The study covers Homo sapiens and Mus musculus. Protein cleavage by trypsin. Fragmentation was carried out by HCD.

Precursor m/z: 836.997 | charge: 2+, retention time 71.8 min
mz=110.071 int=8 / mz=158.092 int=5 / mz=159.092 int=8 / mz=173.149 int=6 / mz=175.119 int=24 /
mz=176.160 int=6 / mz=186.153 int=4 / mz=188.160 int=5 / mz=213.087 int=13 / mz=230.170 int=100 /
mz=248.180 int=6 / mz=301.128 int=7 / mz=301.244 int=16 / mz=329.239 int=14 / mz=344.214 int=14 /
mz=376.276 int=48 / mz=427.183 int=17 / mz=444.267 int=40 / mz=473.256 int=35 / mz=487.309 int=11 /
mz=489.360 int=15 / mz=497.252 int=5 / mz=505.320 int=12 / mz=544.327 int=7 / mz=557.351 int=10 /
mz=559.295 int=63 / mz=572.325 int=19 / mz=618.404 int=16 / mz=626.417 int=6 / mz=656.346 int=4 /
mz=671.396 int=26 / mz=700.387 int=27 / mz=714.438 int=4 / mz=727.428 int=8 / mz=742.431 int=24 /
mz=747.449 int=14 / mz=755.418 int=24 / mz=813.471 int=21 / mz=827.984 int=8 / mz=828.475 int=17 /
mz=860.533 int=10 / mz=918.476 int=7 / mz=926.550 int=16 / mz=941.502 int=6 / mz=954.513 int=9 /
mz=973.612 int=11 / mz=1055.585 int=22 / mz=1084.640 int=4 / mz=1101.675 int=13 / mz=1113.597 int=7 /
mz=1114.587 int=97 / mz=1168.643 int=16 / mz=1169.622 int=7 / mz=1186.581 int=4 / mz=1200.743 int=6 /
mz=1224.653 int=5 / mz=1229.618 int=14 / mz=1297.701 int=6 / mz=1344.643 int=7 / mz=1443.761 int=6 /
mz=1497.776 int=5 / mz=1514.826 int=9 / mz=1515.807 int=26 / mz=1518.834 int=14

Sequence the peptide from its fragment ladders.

The uncharged mass of the precursor at m/z 836.997 (2+) is 1671.979 Da.

Beginning at water plus a proton (19.018), read the y ions from the C-terminus:
y1 376.276: +357.258 = K(+229.16)
y2 505.320: +129.044 = E
y3 618.404: +113.084 = L/I
y4 747.449: +129.045 = E
y5 860.533: +113.084 = L/I
y6 973.612: +113.079 = L/I
y7 1101.675: +128.063 = Q
y8 1200.743: +99.068 = V
MH+ - last y ion: 472.24 = maybe D + Q, or E + N, or G + W, after taking off the terminal +229.16; order not shown

b fragments, read from the N-terminus, starting with one proton (1.007):
b1 344.214: +343.207 = N with the terminal +229.16
b2 473.256: +129.042 = E
b3 572.325: +99.069 = V
b4 700.387: +128.062 = Q
b5 813.471: +113.084 = L/I
b6 926.550: +113.079 = L/I
b7 1055.585: +129.035 = E
Step from the last b ion to MH+ less water: 599.39 = residues left unassigned

The peptide matched here is [TMT6plex]-NEVQLLEIEK[TMT6plex]; its mass is calculated as 1671.981 Da. Caveat: nothing in these steps tells L from I.

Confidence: confident
Matched peaks:
230.170 tag ion
344.214 b1
376.276 y1
473.256 b2
487.309 y6(2+)
505.320 y2
544.327 a3
572.325 b3
618.404 y3
700.387 b4
747.449 y4
813.471 b5
827.984 prec-H2O(2+)
828.475 prec-NH3(2+)
860.533 y5
926.550 b6
973.612 y6
1055.585 b7
1084.640 y7-NH3
1101.675 y7
1200.743 y8